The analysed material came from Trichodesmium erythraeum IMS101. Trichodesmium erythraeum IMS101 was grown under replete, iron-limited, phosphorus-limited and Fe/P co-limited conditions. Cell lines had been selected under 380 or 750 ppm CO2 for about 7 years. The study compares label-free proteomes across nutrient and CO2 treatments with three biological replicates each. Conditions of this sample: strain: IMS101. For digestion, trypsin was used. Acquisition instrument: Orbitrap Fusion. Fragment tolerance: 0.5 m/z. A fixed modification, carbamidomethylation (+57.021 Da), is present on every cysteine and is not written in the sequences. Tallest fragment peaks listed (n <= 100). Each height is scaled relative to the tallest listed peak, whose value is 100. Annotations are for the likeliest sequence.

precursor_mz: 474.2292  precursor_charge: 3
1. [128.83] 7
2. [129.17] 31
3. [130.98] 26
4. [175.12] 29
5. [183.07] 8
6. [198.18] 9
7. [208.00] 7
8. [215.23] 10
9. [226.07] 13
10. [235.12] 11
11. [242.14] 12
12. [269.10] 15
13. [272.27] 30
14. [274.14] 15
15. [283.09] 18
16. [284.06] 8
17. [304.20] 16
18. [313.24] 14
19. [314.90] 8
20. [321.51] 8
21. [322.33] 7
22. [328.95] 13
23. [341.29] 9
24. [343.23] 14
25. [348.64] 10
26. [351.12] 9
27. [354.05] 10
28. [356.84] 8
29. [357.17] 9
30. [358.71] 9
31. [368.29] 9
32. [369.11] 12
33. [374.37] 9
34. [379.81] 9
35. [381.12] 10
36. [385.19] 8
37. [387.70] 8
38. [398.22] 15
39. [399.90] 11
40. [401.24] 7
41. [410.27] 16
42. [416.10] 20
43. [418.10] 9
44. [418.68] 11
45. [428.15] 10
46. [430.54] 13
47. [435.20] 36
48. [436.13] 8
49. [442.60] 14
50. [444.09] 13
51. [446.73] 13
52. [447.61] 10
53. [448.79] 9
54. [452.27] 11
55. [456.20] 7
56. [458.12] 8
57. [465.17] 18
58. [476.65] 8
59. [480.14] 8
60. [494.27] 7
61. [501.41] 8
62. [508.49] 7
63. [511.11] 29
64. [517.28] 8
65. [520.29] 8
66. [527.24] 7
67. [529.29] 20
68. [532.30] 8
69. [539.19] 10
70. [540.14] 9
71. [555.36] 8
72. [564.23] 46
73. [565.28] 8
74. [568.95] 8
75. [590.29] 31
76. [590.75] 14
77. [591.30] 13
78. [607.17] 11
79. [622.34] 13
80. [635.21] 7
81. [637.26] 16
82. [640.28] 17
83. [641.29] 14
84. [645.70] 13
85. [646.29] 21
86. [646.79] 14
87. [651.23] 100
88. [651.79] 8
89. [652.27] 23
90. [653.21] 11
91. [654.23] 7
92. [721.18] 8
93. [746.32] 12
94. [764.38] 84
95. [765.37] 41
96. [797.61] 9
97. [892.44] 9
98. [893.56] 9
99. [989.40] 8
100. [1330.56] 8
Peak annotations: y_1 at 175.12; y_2 at 304.20; y_3 at 435.20; y_4 at 564.23; y_5 at 651.23; y_6 at 764.38; y_7 at 892.44; y_7^2 at 446.73; y_10^2 at 590.29; b_2 at 242.14; b_3 at 357.17; b_5 at 529.29; y_3 isotope at 436.13; y_4 isotope at 565.28; y_6 isotope at 765.37
Ranking:
* LQDGDKLSEMER | 99%
Formula: C57H97N17O23S; Theoretical neutral mass: 1419.6664 Da; Share of listed intensity explained: 32%; Cleavages seen: 9 of 11; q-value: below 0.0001; Protein's organism: Trichodesmium erythraeum; Order not shown by the fragments: L1-Q2, G4-D5